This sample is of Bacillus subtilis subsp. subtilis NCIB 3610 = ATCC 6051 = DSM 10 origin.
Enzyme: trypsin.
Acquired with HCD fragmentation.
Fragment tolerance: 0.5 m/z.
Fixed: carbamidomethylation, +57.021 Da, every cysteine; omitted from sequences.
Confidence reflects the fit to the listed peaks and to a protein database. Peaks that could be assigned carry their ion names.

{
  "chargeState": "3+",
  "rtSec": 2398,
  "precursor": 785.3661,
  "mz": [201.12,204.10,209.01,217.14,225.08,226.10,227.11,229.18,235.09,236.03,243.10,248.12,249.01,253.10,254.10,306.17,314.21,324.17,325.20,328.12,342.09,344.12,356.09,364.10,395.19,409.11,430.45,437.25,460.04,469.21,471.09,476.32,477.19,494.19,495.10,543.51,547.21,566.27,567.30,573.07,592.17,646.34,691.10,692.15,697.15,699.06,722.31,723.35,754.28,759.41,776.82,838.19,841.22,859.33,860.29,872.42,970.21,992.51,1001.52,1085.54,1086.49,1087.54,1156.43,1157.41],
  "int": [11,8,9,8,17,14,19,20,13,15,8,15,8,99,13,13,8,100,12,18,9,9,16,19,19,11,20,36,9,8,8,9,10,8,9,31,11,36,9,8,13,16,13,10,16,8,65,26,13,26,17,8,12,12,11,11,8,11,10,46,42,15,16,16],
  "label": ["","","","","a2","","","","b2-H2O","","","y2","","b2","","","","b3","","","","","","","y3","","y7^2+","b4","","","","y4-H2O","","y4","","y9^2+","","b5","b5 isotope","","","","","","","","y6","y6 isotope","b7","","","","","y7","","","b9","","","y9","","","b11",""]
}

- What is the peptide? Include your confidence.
  DHAIEMGSEADIPEHPMVFTK - 99%